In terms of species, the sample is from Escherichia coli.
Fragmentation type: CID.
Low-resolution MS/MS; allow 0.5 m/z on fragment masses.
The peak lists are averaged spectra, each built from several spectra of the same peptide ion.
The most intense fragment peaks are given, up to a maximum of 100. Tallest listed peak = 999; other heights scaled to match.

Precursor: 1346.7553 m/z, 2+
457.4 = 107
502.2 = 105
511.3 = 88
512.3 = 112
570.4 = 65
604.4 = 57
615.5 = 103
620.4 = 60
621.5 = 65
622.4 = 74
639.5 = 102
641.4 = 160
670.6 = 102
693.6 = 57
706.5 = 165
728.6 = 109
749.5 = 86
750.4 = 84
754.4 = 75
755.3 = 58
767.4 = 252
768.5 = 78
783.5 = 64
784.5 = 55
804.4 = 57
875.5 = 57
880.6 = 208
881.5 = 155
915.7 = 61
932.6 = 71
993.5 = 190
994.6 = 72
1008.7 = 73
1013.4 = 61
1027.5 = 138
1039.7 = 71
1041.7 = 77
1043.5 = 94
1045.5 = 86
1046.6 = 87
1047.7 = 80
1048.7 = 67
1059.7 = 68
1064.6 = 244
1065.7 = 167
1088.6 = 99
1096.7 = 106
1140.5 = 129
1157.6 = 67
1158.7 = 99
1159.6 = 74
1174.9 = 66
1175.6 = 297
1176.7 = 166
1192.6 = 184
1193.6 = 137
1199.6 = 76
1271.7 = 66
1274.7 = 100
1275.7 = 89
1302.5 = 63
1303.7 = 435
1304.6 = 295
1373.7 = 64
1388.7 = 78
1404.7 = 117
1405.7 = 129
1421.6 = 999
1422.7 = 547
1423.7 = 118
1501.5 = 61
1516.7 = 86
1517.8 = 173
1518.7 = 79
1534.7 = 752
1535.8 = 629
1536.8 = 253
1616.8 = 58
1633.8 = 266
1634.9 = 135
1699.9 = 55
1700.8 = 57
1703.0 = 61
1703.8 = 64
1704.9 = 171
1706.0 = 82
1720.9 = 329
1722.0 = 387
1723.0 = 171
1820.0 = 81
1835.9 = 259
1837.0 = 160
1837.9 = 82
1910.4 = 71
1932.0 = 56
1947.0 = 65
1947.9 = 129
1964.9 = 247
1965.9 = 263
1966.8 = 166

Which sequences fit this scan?
  LFQLIIEDSVLTQQALLQQHLNK (99%)

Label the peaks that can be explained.
- 502.2: b4+
- 511.3: y4+
- 615.5: b5+
- 622.4: y5-NH3+
- 639.5: y5+
- 728.6: b6+
- 767.4: y6+
- 768.5: y6+ isotope
- 880.6: y7+
- 993.5: y8+
- 994.6: y8+ isotope
- 1039.7: y18++
- 1046.6: y9-H2O+
- 1059.7: b9+
- 1064.6: y9+
- 1065.7: y9+ isotope
- 1140.5: b10-H2O+
- 1158.7: b10+
- 1159.6: b10+ isotope
- 1175.6: y10-NH3+
- 1176.7: y10-NH3+ isotope
- 1192.6: y10+
- 1193.6: y10+ isotope
- 1271.7: b11+
- 1303.7: y11-NH3+
- 1304.6: y11-NH3+ isotope
- 1404.7: y12-NH3+
- 1405.7: y12-NH3+ isotope
- 1421.6: y12+
- 1422.7: y12+ isotope
- 1516.7: y13-H2O+
- 1517.8: y13-NH3+
- 1518.7: y13-NH3+ isotope
- 1534.7: y13+
- 1535.8: y13+ isotope
- 1616.8: y14-NH3+
- 1633.8: y14+
- 1634.9: y14+ isotope
- 1699.9: b15+
- 1700.8: b15+ isotope
- 1703.0: y15-H2O+
- 1720.9: y15+
- 1722.0: y15+ isotope
- 1835.9: y16+
- 1837.0: y16+ isotope
- 1947.0: y17-H2O+
- 1947.9: y17-NH3+
- 1964.9: y17+
- 1965.9: y17+ isotope

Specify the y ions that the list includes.
y4, y5, y6, y7, y8, y9, y10, y12, y13, y14, y15, y16, y17 and y18.

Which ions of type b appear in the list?
b4, b5, b6, b9, b10, b11 and b15.